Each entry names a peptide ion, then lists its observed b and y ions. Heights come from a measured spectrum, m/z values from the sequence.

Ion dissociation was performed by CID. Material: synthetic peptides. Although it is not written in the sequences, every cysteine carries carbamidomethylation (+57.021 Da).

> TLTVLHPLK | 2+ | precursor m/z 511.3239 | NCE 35
147.113 (2) <y(1)>
215.139 (23) <b(2)>
316.187 (5) <b(3)>
333.203 (2) <b(6)^2>
353.734 (2) <y(6)^2>
357.250 (24) <y(3)>
404.258 (36) <y(7)^2>
415.255 (3) <b(4)>
460.800 (6) <y(8)^2>
494.309 (28) <y(4)>
528.339 (3) <b(5)>
607.393 (27) <y(5)>
665.398 (16) <b(6)>
706.461 (23) <y(6)>
807.509 (100) <y(7)>
875.535 (6) <b(8)>

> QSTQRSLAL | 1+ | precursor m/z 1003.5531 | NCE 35
317.146 (2) <b(3)>
403.255 (4) <y(4)>
445.204 (5) <b(4)>
559.356 (15) <y(5)>
601.305 (45) <b(5)>
687.415 (17) <y(6)>
688.337 (24) <b(6)>
788.462 (23) <y(7)>
801.421 (20) <b(7)>
872.458 (100) <b(8)>
875.495 (12) <y(8)>

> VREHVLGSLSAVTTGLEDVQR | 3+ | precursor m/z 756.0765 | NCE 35
259.140 (4) <y(4)^2>
261.643 (1) <b(4)^2>
303.178 (7) <y(2)>
311.177 (3) <b(5)^2>
323.661 (4) <y(5)^2>
385.219 (4) <b(3)>
396.230 (4) <b(7)^2>
402.246 (9) <y(3)>
408.714 (4) <y(7)^2>
459.238 (4) <y(8)^2>
496.288 (10) <b(9)^2>
509.762 (15) <y(9)^2>
517.273 (29) <y(4)>
522.278 (4) <b(4)>
539.804 (9) <b(10)^2>
559.296 (7) <y(10)^2>
575.322 (21) <b(11)^2>
594.815 (9) <y(11)^2>
621.347 (28) <b(5)>
624.857 (71) <b(12)^2>
638.331 (13) <y(12)^2>
646.315 (35) <y(5)>
675.380 (74) <b(13)^2>
694.873 (18) <y(13)^2>
725.904 (100) <b(14)^2>
734.431 (82) <b(6)>
738.389 (74) <y(14)^2>
791.452 (12) <b(7)>
810.957 (93) <b(16)^2>
816.421 (71) <y(7)>
823.441 (10) <y(16)^2>
872.976 (13) <y(17)^2>
875.478 (47) <b(17)^2>
878.484 (10) <b(8)>
917.469 (38) <y(8)>
932.992 (12) <b(18)^2>
941.505 (13) <y(18)^2>
982.526 (43) <b(19)^2>
991.568 (15) <b(9)>
1006.026 (12) <y(19)^2>
1018.516 (53) <y(9)>
1046.555 (41) <b(20)^2>
1078.600 (6) <b(10)>
1117.585 (15) <y(10)>
1149.637 (3) <b(11)>
1188.622 (6) <y(11)>
1248.706 (7) <b(12)>
1275.654 (6) <y(12)>
1349.754 (3) <b(13)>

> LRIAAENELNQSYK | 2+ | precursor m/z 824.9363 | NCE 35
270.192 (9) <b(2)>
310.176 (22) <y(2)>
383.277 (6) <b(3)>
384.722 (5) <b(7)^2>
397.208 (31) <y(3)>
441.222 (2) <y(7)^2>
449.243 (4) <b(8)^2>
454.314 (16) <b(4)>
498.243 (2) <y(8)^2>
505.785 (4) <b(9)^2>
525.267 (36) <y(4)>
562.807 (5) <b(10)^2>
598.283 (2) <y(10)^2>
626.836 (13) <b(11)^2>
633.802 (4) <y(11)^2>
639.310 (52) <y(5)>
654.393 (64) <b(6)>
670.352 (12) <b(12)^2>
690.344 (4) <y(12)^2>
751.884 (13) <b(13)^2>
752.394 (61) <y(6)>
768.436 (28) <b(7)>
881.436 (13) <y(7)>
897.479 (94) <b(8)>
995.479 (40) <y(8)>
1010.563 (100) <b(9)>
1124.522 (92) <y(9)>
1195.559 (19) <y(10)>
1252.664 (79) <b(11)>
1266.596 (17) <y(11)>
1339.696 (60) <b(12)>
1379.680 (21) <y(12)>
1502.760 (46) <b(13)>

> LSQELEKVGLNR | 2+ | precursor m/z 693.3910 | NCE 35
289.162 (7) <y(2)>
329.182 (3) <b(3)>
402.246 (8) <y(3)>
458.225 (16) <b(4)>
459.267 (100) <y(4)>
464.261 (3) <b(8)^2>
529.304 (6) <y(9)^2>
558.336 (67) <y(5)>
571.309 (14) <b(5)>
593.333 (25) <y(10)^2>
606.335 (7) <b(11)^2>
636.849 (59) <y(11)^2>
686.431 (65) <y(6)>
700.351 (9) <b(6)>
815.473 (73) <y(7)>
828.446 (6) <b(7)>
927.515 (47) <b(8)>
928.557 (66) <y(8)>
984.536 (5) <b(9)>
1057.600 (29) <y(9)>
1097.620 (7) <b(10)>
1185.659 (4) <y(10)>
1211.663 (8) <b(11)>

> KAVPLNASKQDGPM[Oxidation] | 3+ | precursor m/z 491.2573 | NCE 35
166.053 (8) <y(1)>
263.106 (25) <y(2)>
299.208 (38) <b(3)>
312.197 (29) <b(6)^2>
320.127 (29) <y(3)>
347.716 (100) <b(7)^2>
389.674 (21) <y(7)^2>
391.232 (54) <b(8)^2>
396.261 (17) <b(4)>
425.192 (38) <y(8)^2>
435.154 (12) <y(4)>
455.279 (46) <b(9)^2>
482.214 (33) <y(9)^2>
509.345 (42) <b(5)>
519.309 (25) <b(10)^2>
563.213 (12) <y(5)>
576.822 (83) <b(11)^2>
587.282 (29) <y(11)^2>
605.333 (79) <b(12)^2>
623.388 (71) <b(6)>
653.859 (29) <b(13)^2>
672.335 (17) <y(13)^2>
691.308 (29) <y(6)>
694.425 (25) <b(7)>
778.340 (46) <y(7)>
781.457 (12) <b(8)>
849.377 (17) <y(8)>

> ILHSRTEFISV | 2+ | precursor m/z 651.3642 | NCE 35
205.118 (5) <y(2)>
318.202 (4) <y(3)>
364.234 (5) <b(3)>
419.233 (2) <b(7)^2>
426.235 (8) <y(7)^2>
465.271 (4) <y(4)>
469.751 (4) <y(8)^2>
492.767 (43) <b(8)^2>
538.280 (44) <y(9)^2>
549.309 (100) <b(9)^2>
592.825 (79) <b(10)^2>
594.313 (7) <y(5)>
594.822 (3) <y(10)^2>
607.367 (7) <b(5)>
708.415 (1) <b(6)>
837.458 (7) <b(7)>
851.462 (2) <y(7)>
938.494 (8) <y(8)>
984.526 (19) <b(8)>
1075.553 (3) <y(9)>
1097.610 (19) <b(9)>

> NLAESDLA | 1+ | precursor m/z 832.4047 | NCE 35
299.171 (4) <b(3)>
428.214 (11) <b(4)>
515.246 (5) <b(5)>
534.241 (7) <y(5)>
605.278 (7) <y(6)>
630.273 (33) <b(6)>
718.362 (1) <y(7)>
743.357 (100) <b(7)>

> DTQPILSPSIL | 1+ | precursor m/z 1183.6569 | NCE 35
429.271 (10) <y(4)>
516.303 (16) <y(5)>
555.277 (2) <b(5)>
629.387 (13) <y(6)>
668.361 (14) <b(6)>
755.393 (68) <b(7)>
839.524 (41) <y(8)>
852.446 (2) <b(8)>
939.478 (5) <b(9)>
967.582 (6) <y(9)>
1052.562 (100) <b(10)>

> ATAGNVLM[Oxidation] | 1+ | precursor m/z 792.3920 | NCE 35
279.137 (24) <y(2)>
378.206 (12) <y(3)>
415.194 (10) <b(5)>
492.249 (8) <y(4)>
514.262 (100) <b(6)>
549.270 (29) <y(5)>
620.307 (86) <y(6)>
627.346 (78) <b(7)>
721.355 (4) <y(7)>